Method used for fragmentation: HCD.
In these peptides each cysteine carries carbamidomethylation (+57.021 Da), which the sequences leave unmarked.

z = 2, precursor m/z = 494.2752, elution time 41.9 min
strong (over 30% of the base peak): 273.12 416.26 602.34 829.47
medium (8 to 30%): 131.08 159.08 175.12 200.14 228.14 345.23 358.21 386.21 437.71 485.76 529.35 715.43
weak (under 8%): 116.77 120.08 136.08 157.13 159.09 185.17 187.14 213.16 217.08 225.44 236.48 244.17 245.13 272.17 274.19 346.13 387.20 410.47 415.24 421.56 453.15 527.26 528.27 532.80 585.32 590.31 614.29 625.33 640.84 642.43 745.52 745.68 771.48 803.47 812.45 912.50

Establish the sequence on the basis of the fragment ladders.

Precursor m/z 494.2752, charge 2+, neutral mass 986.536 Da.

y ions in order from the C-terminus, measured from water plus a proton (19.018):
y1 175.12: +156.10 = R
y2 274.19: +99.07 = V
y3 345.23: +71.04 = A
y4 416.26: +71.03 = A
y5 602.34: +186.08 = W
y6 715.43: +113.09 = L/I
y7 829.47: +114.04 = N
From the final y ion to the full peptide (MH+): 158.07 = a gap that fits A + S, or G + T (order open)

The b ions, taken from the N-terminus, build up from a proton (1.007):
b2 159.08: +158.07 = a gap that fits A + S, or G + T (order open)
b3 273.12: +114.04 = N
b4 386.21: +113.09 = L/I

Putting the steps together: <158.07>NLWAAVR. This is not a full sequence. L stands for leucine or isoleucine, which have the same mass.

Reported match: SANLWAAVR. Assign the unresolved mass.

- SA: calculated 158.069, observed 158.07
The whole peptide comes to 986.530 Da, against 986.536 measured.

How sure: confident
Matched peaks:
  131.08 a2+
  159.08 b2+
  159.09 immonium W
  175.12 y1+
  200.14 int(NL-CO)
  228.14 int(NL)
  245.13 a3+
  273.12 b3+
  274.19 y2+
  345.23 y3+
  358.21 a4+
  386.21 b4+
  415.24 y7++
  416.26 y4+
  485.76 p-NH3++
  585.32 y5-NH3+
  602.34 y5+
  715.43 y6+
  812.45 y7-NH3+
  829.47 y7+